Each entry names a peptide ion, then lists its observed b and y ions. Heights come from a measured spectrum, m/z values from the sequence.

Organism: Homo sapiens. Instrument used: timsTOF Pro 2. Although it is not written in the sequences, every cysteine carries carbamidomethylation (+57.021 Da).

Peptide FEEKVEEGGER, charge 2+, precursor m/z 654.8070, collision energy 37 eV
277.118 36 b2
406.161 36 b3
418.204 32 y4
534.256 26 b4
547.247 36 y5
633.324 37 b5
676.290 100 y6
762.367 23 b6
775.358 31 y7
903.453 55 y8
1032.496 22 y9
1161.538 35 y10

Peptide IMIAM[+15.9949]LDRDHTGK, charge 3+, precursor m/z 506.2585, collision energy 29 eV
245.132 66 b2
305.182 100 y3
442.241 84 y4
544.761 30 y9^2
557.268 24 y5
580.280 32 y10^2
636.822 82 y11^2
702.342 53 y12^2
713.369 52 y6
828.396 33 y7

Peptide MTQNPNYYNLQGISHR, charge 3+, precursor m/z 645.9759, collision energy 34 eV
349.191 71 y6^2
361.154 41 b3
399.210 70 y3
405.733 47 y7^2
475.197 30 b4
512.294 50 y4
544.286 63 y9^2
569.315 86 y5
625.817 100 y10^2
697.374 34 y6
731.365 53 y12^2
788.387 47 y13^2
810.458 42 y7
849.356 52 b7
902.940 5 y15^2
924.501 50 y8
1087.564 26 y9
1126.462 28 b9
1250.628 31 y10
1364.671 20 y11
1461.723 13 y12

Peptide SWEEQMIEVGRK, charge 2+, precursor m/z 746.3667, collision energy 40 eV
274.119 53 b2
303.214 50 y2
360.235 44 y3
403.161 54 b3
459.304 59 y4
532.204 33 b4
588.346 54 y5
660.262 49 b5
701.430 100 y6
791.303 37 b6
832.471 85 y7
904.387 33 b7
960.530 44 y8
1033.430 27 b8
1089.572 39 y9
1218.615 38 y10

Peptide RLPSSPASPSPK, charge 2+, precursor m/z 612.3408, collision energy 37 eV
244.166 37 y2
428.250 50 y4
454.277 40 b4
515.282 71 y5
541.309 52 b5
683.372 53 y7
709.399 59 b7
770.404 75 y8
796.431 100 b8
893.484 36 b9
954.489 47 y10
980.516 91 b10
1067.573 31 y11

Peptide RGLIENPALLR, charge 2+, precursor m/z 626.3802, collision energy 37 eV
569.341 52 b5
569.377 46 y5
683.383 51 b6
683.420 49 y6
812.462 43 y7
851.473 18 b8
925.547 43 y8
1077.641 100 b10
1095.652 49 y10

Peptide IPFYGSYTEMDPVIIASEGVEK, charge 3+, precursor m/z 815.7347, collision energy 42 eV
276.155 64 y2
432.245 34 y4
561.288 28 y5
571.327 65 y11^2
578.297 29 b5
648.320 61 y6
719.357 100 y7
828.393 40 b7
832.441 32 y8
945.525 18 y9
1044.594 6 y10
1058.483 28 b9
1141.646 81 y11
1189.523 66 b10
1256.673 25 y12
1304.550 48 b11

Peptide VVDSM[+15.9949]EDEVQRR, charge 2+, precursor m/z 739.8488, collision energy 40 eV
331.220 93 y2
459.279 100 y3
558.347 34 y4
677.281 25 b6
687.390 45 y5
792.308 72 b7
802.417 55 y6
921.351 59 b8
1148.478 43 b10
1165.527 42 y9

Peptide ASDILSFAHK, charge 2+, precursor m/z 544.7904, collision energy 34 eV
274.103 33 b3
284.172 21 y2
355.209 100 y3
502.277 45 y4
589.309 69 y5
702.393 35 y6
805.409 49 b8
815.477 45 y7
930.504 53 y8
1017.536 6 y9

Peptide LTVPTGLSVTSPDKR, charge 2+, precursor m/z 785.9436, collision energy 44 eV
303.214 59 y2
515.294 50 y4
569.329 75 b6
602.326 43 y5
682.413 41 b7
703.373 81 y6
769.445 61 b8
802.442 10 y7
868.514 54 b9
889.474 85 y8
1002.558 75 y9
1059.579 100 y10
1160.627 23 y11
1257.680 100 y12
1268.673 60 b13
1457.796 59 y14

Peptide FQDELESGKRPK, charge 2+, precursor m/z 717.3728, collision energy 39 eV
276.134 91 b2
391.161 71 b3
400.267 98 y3
520.204 73 b4
672.415 96 y6
762.330 59 b6
801.458 71 y7
914.542 44 y8
1158.611 55 y10
1190.580 44 b10
1286.670 100 y11

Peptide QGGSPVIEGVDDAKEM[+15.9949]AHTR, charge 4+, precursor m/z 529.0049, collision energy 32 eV
243.109 37 b3
427.194 60 b5
444.721 90 y7^2
480.240 25 y8^2
484.263 40 y4
526.262 59 b6
537.753 52 y9^2
595.267 61 y10^2
631.298 46 y5
639.346 22 b7
644.801 57 y11^2
673.312 55 y12^2
737.833 82 y13^2
760.341 40 y6
768.389 100 b8
794.375 38 y14^2
825.410 56 b9
888.436 52 y7
919.423 40 b18^2
924.479 40 b10
959.473 32 y8
1288.595 14 y11

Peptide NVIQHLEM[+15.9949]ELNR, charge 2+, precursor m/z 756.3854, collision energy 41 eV
327.203 100 b3
455.261 37 b4
531.289 84 y4
592.320 48 b5
678.324 18 y5
705.404 50 b6
807.367 45 y6
920.451 46 y7
1057.510 49 y8
1185.568 63 y9
1298.652 18 y10